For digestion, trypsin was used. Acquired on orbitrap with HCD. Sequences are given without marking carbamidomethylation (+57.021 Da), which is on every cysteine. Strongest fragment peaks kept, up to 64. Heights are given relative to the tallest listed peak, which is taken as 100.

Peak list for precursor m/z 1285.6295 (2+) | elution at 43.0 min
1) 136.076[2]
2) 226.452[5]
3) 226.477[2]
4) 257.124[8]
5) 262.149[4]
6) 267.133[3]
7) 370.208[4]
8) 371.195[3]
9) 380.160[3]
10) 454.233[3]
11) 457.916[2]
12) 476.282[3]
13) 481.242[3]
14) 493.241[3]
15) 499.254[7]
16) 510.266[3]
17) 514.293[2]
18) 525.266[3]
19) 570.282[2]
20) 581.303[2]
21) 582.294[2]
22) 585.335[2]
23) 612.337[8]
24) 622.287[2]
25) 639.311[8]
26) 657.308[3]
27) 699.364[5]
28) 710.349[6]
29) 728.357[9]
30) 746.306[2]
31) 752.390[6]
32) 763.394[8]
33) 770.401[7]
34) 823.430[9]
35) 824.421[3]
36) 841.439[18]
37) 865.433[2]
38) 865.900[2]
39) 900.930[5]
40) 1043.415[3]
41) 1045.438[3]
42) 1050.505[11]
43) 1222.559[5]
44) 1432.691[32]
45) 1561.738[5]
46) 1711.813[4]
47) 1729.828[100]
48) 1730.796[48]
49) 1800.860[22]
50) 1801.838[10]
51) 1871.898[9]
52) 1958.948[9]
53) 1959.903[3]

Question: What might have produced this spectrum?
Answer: GAQIELSAAPAEPLGDATDASETISR, probability 99%

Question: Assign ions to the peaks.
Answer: y17 at 1729.828; y14 at 1432.691; y18 at 1800.860; b9 at 841.439; y10 at 1050.505; y20 at 1958.948; b9-H2O at 823.430; y19 at 1871.898; y7 at 763.394; b3 at 257.124; b6 at 612.337; b8 at 770.401; b5 at 499.254; b8-H2O at 752.390; b7 at 699.364; y12 at 1222.559; y15 at 1561.738; y18²⁺ at 900.930; b4 at 370.208; y2 at 262.149; y17-H2O at 1711.813; y4 at 476.282; internal PLGDA at 454.233; b9-NH3 at 824.421; b5-H2O at 481.242; internal QIE at 371.195

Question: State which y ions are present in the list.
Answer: y2, y4, y7, y10, y12, y14, y15, y17, y18, y19 and y20.

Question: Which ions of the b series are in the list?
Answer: b3, b4, b5, b6, b7, b8 and b9.

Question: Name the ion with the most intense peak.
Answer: It is y17 at m/z 1729.828: the last 17 residues (PAEPLGDATDASETISR), charge 1+.